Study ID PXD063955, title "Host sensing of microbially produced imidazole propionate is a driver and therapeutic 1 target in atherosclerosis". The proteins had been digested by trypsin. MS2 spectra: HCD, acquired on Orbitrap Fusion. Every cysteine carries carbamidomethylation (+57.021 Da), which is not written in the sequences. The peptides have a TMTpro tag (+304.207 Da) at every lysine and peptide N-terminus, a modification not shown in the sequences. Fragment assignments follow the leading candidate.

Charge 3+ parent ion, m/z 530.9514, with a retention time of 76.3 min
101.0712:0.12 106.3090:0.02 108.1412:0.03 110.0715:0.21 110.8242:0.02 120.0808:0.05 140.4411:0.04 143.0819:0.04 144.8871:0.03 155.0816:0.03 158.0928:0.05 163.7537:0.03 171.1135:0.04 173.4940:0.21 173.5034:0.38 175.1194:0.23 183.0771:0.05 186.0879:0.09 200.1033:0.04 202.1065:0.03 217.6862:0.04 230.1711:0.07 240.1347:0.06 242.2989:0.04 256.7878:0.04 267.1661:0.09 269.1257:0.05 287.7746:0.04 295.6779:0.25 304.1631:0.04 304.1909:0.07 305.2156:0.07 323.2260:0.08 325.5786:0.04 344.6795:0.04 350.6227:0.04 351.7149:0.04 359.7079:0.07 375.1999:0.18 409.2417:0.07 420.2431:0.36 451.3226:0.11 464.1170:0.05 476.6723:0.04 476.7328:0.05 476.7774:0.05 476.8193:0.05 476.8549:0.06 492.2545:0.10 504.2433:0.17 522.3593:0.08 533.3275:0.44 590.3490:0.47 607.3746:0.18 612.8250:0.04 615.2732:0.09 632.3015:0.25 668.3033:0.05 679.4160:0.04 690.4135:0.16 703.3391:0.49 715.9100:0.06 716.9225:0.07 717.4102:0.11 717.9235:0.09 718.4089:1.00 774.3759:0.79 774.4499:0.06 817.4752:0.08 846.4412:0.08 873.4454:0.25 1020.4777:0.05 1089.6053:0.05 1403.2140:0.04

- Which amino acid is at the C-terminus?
  R (arginine).

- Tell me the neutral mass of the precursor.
  Evaluating 3 × (m/z − 1.00728) gives 1589.832 Da.

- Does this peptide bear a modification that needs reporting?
  Negative.

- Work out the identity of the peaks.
  * 101.0712 = imm(Q)
* 143.0819 = AA internal
* 158.0928 = y1-NH3+
* 171.1135 = LG internal
* 175.1194 = y1+
* 186.0879 = GQ internal
* 200.1033 = AQ internal
* 304.1631 = y2+
* 305.2156 = whole tag
* 375.1999 = y3+
* 420.2431 = b1+
* 492.2545 = y9-H2O++
* 504.2433 = y4+
* 533.3275 = b2+
* 590.3490 = b3+
* 615.2732 = y5-NH3+
* 632.3015 = y5+
* 690.4135 = a4+
* 703.3391 = y6+
* 718.4089 = b4+
* 774.3759 = y7+
* 817.4752 = b5+
* 873.4454 = y8+

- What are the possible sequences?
  DLGQVAAQEAER (99%)

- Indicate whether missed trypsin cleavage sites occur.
  None were missed.

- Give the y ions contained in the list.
  y1, y2, y3, y4, y5, y6, y7 and y8.

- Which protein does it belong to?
  Methylthioribose-1-phosphate isomerase (Mri1, Q9CQT1), residues 102 to 113.